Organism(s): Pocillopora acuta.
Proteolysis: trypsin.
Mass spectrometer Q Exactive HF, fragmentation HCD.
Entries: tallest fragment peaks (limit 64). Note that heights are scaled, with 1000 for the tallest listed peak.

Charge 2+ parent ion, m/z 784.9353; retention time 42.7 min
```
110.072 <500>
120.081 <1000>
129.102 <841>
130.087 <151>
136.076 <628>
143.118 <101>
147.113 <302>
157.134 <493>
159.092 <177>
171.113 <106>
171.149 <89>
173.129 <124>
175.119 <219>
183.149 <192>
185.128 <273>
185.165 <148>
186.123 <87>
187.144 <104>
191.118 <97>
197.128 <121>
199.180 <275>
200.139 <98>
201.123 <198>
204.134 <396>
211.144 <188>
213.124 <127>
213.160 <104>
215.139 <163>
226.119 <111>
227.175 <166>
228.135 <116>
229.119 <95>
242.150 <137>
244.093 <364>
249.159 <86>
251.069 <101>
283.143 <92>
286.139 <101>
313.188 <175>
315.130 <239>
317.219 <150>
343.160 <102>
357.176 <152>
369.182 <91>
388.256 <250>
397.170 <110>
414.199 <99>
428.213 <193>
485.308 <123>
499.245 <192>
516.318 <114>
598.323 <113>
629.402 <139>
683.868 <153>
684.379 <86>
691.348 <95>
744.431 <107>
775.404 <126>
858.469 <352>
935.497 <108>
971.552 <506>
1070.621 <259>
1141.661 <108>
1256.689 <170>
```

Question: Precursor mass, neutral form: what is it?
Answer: 1567.856 Da, obtained as 2 × (m/z − 1.00728).

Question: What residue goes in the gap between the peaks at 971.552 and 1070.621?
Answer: Observed 99.069, residue mass 99.068, matched to valine (V).

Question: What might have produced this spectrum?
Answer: AIQDAVLNDLQALGK 0.99

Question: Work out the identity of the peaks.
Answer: y1-H2O (129.102); y9 (971.552); a2 (157.134); y2 (204.134); y8 (858.469); y1 (147.113); b2 (185.128); y10 (1070.621); y4 (388.256); QDA internal (315.130); b4 (428.213); b3 (313.188); y12 (1256.689); y13-H2O++ (683.868); IQD internal (357.176); y1-NH3 (130.087); y3 (317.219); y6 (629.402); ALG internal (242.150); y5 (516.318); b6 (598.323); y11 (1141.661); y7 (744.431); LND internal (343.160); DAV internal (286.139); QDAV internal (414.199); y2-H2O (186.123)

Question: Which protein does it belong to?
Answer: long-chain-fatty-acid--CoA ligase (pdam_00007999, A0A3M6U5A2, Pocillopora damicornis), residues 648 to 662 (other genes whose proteins hold it: 1).

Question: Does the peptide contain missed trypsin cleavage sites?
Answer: None present.

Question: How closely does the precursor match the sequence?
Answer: m/z (calc) = 784.9358; error = -0.6 ppm.